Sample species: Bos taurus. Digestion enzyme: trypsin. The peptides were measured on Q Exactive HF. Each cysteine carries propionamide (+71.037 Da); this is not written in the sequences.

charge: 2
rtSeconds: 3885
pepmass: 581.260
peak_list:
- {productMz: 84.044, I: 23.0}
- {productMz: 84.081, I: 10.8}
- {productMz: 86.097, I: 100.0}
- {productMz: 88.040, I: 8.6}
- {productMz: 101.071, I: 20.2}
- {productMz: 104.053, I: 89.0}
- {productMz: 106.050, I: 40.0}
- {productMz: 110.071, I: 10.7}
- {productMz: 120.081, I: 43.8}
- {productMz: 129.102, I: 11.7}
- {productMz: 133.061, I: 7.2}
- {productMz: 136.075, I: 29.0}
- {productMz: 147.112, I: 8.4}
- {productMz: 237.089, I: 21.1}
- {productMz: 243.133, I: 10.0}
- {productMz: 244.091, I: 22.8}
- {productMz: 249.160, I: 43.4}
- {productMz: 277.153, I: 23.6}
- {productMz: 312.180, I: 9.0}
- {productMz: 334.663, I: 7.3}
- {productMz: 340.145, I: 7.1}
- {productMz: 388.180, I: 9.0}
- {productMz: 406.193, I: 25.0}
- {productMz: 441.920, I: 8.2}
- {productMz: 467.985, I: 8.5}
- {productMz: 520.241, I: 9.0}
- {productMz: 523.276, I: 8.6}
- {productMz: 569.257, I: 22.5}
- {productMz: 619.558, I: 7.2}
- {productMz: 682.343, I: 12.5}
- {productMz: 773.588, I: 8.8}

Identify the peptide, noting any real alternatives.
YIEYLDQMS [near certain]

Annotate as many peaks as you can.
106.050 (y1), 237.089 (y2), 277.153 (b2), 406.193 (b3), 569.257 (b4), 682.343 (b5), 88.040 (y1-18), 388.180 (b3-18), 249.160 (a2), 243.133 (internal IE), 244.091 (internal DQ), 520.241 (internal YLDQ), 84.044 (imm E-18), 86.097 (imm L/I), 101.071 (imm Q), 104.053 (imm M), 136.075 (imm Y)

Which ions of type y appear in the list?
y1 and y2.